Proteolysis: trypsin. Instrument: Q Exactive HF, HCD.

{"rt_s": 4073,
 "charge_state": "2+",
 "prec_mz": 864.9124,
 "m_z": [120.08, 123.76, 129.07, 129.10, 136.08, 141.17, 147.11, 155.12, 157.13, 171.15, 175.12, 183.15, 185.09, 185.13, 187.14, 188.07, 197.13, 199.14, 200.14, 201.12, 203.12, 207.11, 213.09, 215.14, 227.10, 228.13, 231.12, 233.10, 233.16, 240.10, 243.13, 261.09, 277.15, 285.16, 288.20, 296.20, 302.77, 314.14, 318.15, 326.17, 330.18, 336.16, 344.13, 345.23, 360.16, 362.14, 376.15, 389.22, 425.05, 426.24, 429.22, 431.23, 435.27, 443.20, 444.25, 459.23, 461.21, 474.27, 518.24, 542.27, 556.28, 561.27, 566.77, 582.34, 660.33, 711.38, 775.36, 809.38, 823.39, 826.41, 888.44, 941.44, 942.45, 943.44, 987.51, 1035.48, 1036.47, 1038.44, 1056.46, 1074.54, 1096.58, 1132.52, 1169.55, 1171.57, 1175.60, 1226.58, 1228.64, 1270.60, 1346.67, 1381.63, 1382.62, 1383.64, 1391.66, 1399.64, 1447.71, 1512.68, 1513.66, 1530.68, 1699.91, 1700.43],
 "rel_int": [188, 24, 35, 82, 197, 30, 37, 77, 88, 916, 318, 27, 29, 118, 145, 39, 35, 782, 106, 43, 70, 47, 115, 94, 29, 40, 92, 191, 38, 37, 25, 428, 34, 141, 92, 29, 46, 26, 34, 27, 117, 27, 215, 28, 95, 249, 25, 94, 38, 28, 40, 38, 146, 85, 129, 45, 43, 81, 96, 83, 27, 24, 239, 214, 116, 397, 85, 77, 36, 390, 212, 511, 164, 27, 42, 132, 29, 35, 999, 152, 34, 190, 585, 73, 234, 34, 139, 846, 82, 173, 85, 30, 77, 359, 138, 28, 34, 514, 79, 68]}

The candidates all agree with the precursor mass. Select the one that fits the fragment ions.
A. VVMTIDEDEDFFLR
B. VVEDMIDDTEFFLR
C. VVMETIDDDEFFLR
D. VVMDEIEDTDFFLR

Pick C, VVMETIDDDEFFLR. Matched ions (b and y): 11 for A, 7 for B, 15 for C and 8 for D.

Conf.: 99%
Interpreted peaks:
y8	1056.46
a2	171.15
y10	1270.60
b2	199.14
y9	1169.55
y12	1530.68
y7	941.44
internal ME	261.09
y5	711.38
y6	826.41
y11	1399.64
y1	175.12
internal MET	362.14
internal MET-18	344.13
y4	582.34
internal ME-28	233.10
imm. F	120.08
y11-18	1381.63
y3	435.27
internal TI-28	187.14
b3	330.18
internal VME	360.16
internal TI	215.14
internal VM	231.12
y2	288.20
y11-17	1382.62
b5-18	542.27
y6-17	809.38
internal VM-28	203.12
b4	459.23
internal VMET	461.21
a4	431.23
internal TI-18	197.13
y12-17	1513.66
y12-18	1512.68